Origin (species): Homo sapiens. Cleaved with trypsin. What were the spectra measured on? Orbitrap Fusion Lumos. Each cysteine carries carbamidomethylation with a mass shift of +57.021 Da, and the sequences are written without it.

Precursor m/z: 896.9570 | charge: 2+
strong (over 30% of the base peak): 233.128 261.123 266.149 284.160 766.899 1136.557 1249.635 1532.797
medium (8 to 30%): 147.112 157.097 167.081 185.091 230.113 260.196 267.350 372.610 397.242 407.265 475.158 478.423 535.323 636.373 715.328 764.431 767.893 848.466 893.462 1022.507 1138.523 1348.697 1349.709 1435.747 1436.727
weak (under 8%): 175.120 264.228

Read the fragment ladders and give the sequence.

Precursor m/z 896.9570 at 2+ works out to 1791.899 Da neutral mass.

y series read C-terminus first; origin at water plus a proton (19.018):
y1 147.112: +128.094 = K
y2 260.196: +113.084 = L/I
y3 407.265: +147.069 = F
y4 535.323: +128.058 = Q
y5 636.373: +101.050 = T
y6 764.431: +128.058 = Q
y7 893.462: +129.031 = E
y8 1022.507: +129.045 = E
y9 1136.557: +114.050 = N
y10 1249.635: +113.078 = L/I
y11 1348.697: +99.062 = V
y12 1435.747: +87.050 = S
y13 1532.797: +97.050 = P
The last y ion falls 260.11 short of MH+, which corresponds to maybe L/I + M(+15.99), or P + Y; order not shown

Partial sequence: [260.11 Da]PSVLNEEQTQFLK. I and L are not distinguished.

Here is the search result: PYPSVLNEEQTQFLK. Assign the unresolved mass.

PY accounts for the 260.11 gap (calc. 260.116).
The whole peptide comes to 1791.904 Da, against 1791.899 measured.

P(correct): 0.99
Peaks accounted for: 147.11 -> y1 | 260.20 -> y2 | 407.27 -> y3 | 535.32 -> y4 | 636.37 -> y5 | 764.43 -> y6 | 893.46 -> y7 | 1022.51 -> y8 | 1136.56 -> y9 | 1249.64 -> y10 | 1348.70 -> y11 | 1435.75 -> y12 | 1532.80 -> y13 | 766.90 -> y13++ | 261.12 -> b2 | 233.13 -> a2 | 157.10 -> int. PS-CO | 167.08 -> int. PS-H2O | 185.09 -> int. PS | 230.11 -> int. QT | 266.15 -> int. PSV-H2O | 284.16 -> int. PSV | 397.24 -> int. PSVL | 1349.71 -> y11 isotope